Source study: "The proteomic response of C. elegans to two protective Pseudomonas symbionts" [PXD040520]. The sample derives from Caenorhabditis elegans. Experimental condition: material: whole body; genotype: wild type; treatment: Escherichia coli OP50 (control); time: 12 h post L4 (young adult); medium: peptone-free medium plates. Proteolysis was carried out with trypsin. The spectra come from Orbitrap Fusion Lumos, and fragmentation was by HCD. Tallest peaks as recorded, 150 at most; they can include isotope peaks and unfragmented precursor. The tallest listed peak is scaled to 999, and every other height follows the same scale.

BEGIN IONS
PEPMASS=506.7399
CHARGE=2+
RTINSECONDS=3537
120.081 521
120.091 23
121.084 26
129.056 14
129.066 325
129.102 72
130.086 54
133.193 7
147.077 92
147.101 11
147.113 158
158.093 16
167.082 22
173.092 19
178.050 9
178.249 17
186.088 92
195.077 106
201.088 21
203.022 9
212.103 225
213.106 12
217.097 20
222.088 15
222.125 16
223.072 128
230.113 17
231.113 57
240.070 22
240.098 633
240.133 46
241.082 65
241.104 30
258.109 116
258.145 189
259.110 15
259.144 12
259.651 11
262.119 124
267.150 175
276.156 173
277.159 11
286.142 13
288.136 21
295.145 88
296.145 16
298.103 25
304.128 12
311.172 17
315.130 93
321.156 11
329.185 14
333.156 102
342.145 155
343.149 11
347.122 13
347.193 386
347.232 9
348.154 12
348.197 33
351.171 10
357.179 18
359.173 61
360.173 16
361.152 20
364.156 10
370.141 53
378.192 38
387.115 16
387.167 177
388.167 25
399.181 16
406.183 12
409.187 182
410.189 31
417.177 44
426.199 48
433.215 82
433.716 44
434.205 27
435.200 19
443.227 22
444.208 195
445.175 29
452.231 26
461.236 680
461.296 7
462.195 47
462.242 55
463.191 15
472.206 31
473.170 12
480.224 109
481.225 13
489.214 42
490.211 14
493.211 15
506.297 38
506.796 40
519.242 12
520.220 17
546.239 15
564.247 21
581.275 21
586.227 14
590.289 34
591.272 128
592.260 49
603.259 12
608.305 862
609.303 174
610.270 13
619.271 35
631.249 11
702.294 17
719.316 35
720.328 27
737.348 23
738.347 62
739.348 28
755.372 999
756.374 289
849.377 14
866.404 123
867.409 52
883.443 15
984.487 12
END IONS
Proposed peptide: EQFFNAEK (0.99)
Modifications: none
Monoisotopic mass: 1011.4662 Da
Bond coverage: 6 of 7
Source protein: Myosin-4 (unc-54, P02566)
Residues: 1678-1685
Species: Caenorhabditis elegans
Identified fragments: y1 147.113 | y2 276.156 | y3 347.193 | y4 461.236 | y5 608.305 | y6 755.372 | y6²⁺ 378.192 | b2 258.109 | y1-H2O 129.102 | y1-NH3 130.086 | y2-H2O 258.145 | y3-H2O 329.185 | y4-H2O 443.227 | y4-NH3 444.208 | y5-H2O 590.289 | y5-NH3 591.272 | y6-NH3 738.347 | y7-NH3 866.404 | y7-H2O²⁺ 433.215 | b2-H2O 240.098 | b2-NH3 241.082 | b3-H2O 387.167 | b6-H2O 719.316 | a2 230.113 | int NA-CO 158.093 | int AE-CO 173.092 | int NA 186.088 | int AE 201.088 | int FN 262.119 | int FF-CO 267.150 | int FF 295.145 | int NAE 315.130 | int FNA 333.156 | int FFN 409.187 | int FFNA 480.224 | immonium F 120.081 | immonium F M+1 121.084 | b2-H2O M+1 241.104 | b2 M+1 259.110 | y2 M+1 277.159 | int FF M+1 296.145 | y3 M+1 348.197 | b3-H2O M+1 388.167 | int FFN M+1 410.189 | y7-H2O²⁺ M+1 433.716 | y4 M+1 462.242 | int FFNA M+1 481.225 | y5 M+1 609.303 | y6-NH3 M+1 739.348 | y6 M+1 756.374 | y7-NH3 M+1 867.409